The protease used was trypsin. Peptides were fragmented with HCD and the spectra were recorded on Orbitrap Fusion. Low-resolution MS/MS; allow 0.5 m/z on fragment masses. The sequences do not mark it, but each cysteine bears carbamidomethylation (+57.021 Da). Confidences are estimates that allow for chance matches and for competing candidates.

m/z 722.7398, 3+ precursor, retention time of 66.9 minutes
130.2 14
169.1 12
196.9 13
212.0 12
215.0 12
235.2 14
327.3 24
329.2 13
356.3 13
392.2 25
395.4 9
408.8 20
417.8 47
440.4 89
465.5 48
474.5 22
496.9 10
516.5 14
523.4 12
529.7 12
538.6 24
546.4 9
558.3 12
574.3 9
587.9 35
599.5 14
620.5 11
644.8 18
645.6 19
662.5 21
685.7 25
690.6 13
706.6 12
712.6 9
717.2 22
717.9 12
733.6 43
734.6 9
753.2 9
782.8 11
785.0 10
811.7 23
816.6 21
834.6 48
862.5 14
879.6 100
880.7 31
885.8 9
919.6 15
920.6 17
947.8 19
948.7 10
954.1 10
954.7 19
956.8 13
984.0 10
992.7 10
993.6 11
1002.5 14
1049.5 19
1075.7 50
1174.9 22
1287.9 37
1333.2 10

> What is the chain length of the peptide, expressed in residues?
Residues: 20.

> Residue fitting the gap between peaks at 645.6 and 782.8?
The gap equals 137.2 and corresponds to histidine (H), which has a residue mass of 137.1.

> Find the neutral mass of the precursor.
By the relation M = (m/z − 1.00728) × 3, M is 2165.198 Da.

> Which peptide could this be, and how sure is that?
RGDYLGATIQVIPHVTNAIK
Probability correct: 0.99
Other contenders: none found

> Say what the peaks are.
879.6 is y8; 440.4 is y8(2+); 1075.7 is b10; 834.6 is b8; 417.8 is b8(2+); 733.6 is b7; 1287.9 is b12; 587.9 is b11(2+); 880.7 is y8 M+1; 538.6 is b10(2+); 717.2 is precursor-H2O(3+); 474.5 is b9(2+) or b4-H2O; 1174.9 is b11; 662.5 is b6; 816.6 is b8-H2O; 645.6 is y6; 644.8 is b12(2+); 919.6 is y17(2+) or a9; 329.2 is b3; 717.9 is y13(2+); 782.8 is y7; 954.1 is b18(2+); 992.7 is y9; 753.2 is y14(2+); 546.4 is y5 or y10(2+); 734.6 is b7 M+1

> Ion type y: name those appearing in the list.
y6, y7, y8, y9, y13 and y14.